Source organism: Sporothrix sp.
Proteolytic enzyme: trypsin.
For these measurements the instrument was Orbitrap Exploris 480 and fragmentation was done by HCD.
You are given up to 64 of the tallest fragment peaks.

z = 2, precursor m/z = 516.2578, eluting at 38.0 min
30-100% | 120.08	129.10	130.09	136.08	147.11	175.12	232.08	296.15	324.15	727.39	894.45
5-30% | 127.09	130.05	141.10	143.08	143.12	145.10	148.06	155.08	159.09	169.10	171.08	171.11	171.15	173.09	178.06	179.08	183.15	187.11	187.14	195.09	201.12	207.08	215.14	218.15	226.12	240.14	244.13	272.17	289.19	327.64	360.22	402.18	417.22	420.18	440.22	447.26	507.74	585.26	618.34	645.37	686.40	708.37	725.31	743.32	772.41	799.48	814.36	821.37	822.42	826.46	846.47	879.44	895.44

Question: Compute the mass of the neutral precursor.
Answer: In daltons, 1030.501, from (m/z − 1.00728) × 2.

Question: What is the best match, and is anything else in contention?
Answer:
  HWNFSAAAK 99%

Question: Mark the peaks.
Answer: 129.10 -> y1-H2O; 147.11 -> y1; 130.09 -> y1-NH3; 296.15 -> a2; 120.08 -> immonium F; 324.15 -> b2; 894.45 -> y8; 708.37 -> y7; 218.15 -> y2; 159.09 -> immonium W; 743.32 -> b6; 814.36 -> b7; 289.19 -> y3; 201.12 -> y2-NH3; 725.31 -> b6-H2O; 447.26 -> y5; 360.22 -> y4; 327.64 -> b5-H2O++; 585.26 -> b4; 420.18 -> b3-H2O

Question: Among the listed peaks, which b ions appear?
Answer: b2, b4, b6 and b7.

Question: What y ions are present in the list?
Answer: y1, y2, y3, y4, y5, y7 and y8.

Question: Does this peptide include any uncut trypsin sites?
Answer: None were missed.

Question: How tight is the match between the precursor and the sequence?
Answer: Theoretical m/z 516.2565; mass error +2.5 ppm.